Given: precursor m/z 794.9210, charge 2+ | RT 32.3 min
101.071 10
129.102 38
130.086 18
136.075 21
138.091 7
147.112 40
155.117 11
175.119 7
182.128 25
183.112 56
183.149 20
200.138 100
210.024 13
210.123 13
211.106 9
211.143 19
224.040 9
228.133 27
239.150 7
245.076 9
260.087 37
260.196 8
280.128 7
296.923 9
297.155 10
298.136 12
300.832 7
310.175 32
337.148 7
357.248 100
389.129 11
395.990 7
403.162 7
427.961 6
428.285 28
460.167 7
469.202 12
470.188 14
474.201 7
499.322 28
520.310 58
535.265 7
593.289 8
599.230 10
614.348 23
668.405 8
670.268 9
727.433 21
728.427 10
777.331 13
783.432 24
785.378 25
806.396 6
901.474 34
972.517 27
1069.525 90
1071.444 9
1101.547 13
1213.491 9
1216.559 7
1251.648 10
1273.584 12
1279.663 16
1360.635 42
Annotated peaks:
* 147.112 = y1 +K
* 310.175 = y2 +Y
* 520.310 = y4 +PL
* 806.396 = y7 +GND
* 668.405 = b6
* 783.432 = b7 +D
* 1069.525 = b10 +GND
* 535.265 = b10^2
* 1279.663 = b12 +PL
* 129.102 = y1-18
* 130.086 = y1-17
* 239.150 = b2-17
* 136.075 = imm. Y
ID: VRIEAVDGNDPLYK (confidence 90%)
Molecular formula: C70H113N19O23
Share of listed intensity explained: 28%
Bonds covered: 5 of 13
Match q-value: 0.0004
Observed mass: 1587.827 Da

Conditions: Protein digestion was performed with trypsin. For these measurements the instrument was Q Exactive HF.